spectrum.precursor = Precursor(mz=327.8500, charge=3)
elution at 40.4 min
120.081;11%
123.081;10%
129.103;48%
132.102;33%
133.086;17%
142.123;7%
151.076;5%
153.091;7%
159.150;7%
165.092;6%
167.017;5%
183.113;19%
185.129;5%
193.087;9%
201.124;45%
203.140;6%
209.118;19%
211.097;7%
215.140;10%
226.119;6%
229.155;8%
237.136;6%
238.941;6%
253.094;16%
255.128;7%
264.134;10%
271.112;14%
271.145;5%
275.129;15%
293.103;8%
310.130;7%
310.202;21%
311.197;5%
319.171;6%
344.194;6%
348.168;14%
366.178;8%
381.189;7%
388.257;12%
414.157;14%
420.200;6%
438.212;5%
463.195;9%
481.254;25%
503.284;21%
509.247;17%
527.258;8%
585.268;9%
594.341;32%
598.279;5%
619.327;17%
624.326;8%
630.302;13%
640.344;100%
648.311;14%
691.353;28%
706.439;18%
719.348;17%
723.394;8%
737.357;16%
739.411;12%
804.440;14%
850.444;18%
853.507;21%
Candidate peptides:
  LEVHDKGAL | almost certain
Modified residues: none
Backbone bonds with an ion: 6 of 8
From protein: Schlafen family member 5 (SLFN5, Q08AF3)
Protein positions: 281-289
Precursor neutral mass: 980.528 Da
Assignments:
120.081;11% [?]
123.081;10% [?]
129.103;48% [?]
132.102;33% [y1+]
133.086;17% [?]
142.123;7% [?]
151.076;5% [?]
153.091;7% [?]
159.150;7% [?]
165.092;6% [?]
167.017;5% [?]
183.113;19% [?]
185.129;5% [y2-H2O+]
193.087;9% [?]
201.124;45% [?]
203.140;6% [y2+]
209.118;19% [?]
211.097;7% [?]
215.140;10% [a2+]
226.119;6% [?]
229.155;8% [?]
237.136;6% [?]
238.941;6% [?]
253.094;16% [?]
255.128;7% [?]
264.134;10% [?]
271.112;14% [?]
271.145;5% [?]
275.129;15% [?]
293.103;8% [?]
310.130;7% [?]
310.202;21% [?]
311.197;5% [?]
319.171;6% [?]
344.194;6% [?]
348.168;14% [internal EVH-H2O]
366.178;8% [internal EVH]
381.189;7% [internal HDK]
388.257;12% [y4+]
414.157;14% [?]
420.200;6% [?]
438.212;5% [internal HDKG]
463.195;9% [?]
481.254;25% [?]
503.284;21% [y5+]
509.247;17% [?]
527.258;8% [?]
585.268;9% [?]
594.341;32% [?]
598.279;5% [?]
619.327;17% [?]
624.326;8% [?]
630.302;13% [?]
640.344;100% [y6+]
648.311;14% [?]
691.353;28% [?]
706.439;18% [?]
719.348;17% [?]
723.394;8% [?]
737.357;16% [?]
739.411;12% [y7+]
804.440;14% [?]
850.444;18% [b8+]
853.507;21% [?]

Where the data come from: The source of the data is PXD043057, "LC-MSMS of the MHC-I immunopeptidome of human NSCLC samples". Source species: Homo sapiens. Experimental condition: material: lung tumor tissue; clinical group: non-small cell lung carcinoma; extract: MHC class I immunoprecipitation (W6/32), eluted peptides. No protease digestion was performed before the peptides were measured. Measured on orbitrap.